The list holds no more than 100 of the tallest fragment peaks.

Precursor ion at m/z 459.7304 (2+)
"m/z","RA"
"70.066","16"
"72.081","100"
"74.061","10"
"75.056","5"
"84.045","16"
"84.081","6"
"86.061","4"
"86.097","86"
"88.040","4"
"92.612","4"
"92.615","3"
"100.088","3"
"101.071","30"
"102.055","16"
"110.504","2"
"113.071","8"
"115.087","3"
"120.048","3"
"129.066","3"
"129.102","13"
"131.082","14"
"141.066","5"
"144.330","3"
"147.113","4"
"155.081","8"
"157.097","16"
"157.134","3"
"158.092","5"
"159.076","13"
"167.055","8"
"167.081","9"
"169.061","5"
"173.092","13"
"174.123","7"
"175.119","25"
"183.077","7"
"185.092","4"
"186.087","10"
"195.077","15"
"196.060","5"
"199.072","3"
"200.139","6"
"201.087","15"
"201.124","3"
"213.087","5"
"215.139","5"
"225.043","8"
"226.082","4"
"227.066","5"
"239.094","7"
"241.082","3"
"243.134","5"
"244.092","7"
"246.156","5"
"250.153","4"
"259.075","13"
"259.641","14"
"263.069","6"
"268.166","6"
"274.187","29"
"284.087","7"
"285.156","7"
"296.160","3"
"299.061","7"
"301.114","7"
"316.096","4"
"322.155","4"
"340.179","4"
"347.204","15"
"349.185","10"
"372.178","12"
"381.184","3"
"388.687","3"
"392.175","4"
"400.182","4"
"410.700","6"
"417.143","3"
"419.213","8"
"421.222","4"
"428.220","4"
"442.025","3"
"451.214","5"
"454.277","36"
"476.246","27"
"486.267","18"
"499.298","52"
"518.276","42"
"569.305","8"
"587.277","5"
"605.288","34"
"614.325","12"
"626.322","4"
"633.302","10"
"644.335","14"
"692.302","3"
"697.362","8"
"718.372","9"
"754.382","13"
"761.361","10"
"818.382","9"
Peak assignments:
y1 175.119
y2 246.156
y3 347.204
y4 476.246
y5 605.288
y6 718.372
b2 201.087
y1-NH3 158.092
y5-H2O 587.277
b2-H2O 183.077
b3-H2O 296.160
a1 102.055
a2 173.092
precursor-NH3 2+ 451.214
int(IEE) 372.178
immonium T 74.061
immonium E-H2O 84.045
immonium L/I 86.097
Leading candidate: EAIEETAR
Certainty: 99%
Error: +0.9 ppm | Intensity explained: 28% | Protein match: Alpha-1,4 glucan phosphorylase (PYGL, A0A671WEA0) | Precursor neutral mass: 917.446 Da | Order taken from the database: E1-A2

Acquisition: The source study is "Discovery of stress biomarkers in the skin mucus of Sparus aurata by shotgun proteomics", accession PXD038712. The sample is from Sparus aurata. Sample conditions: material: skin mucus; treatment: repeated net-handling. Enzymatic digestion was performed using trypsin. Acquisition was done on Q Exactive.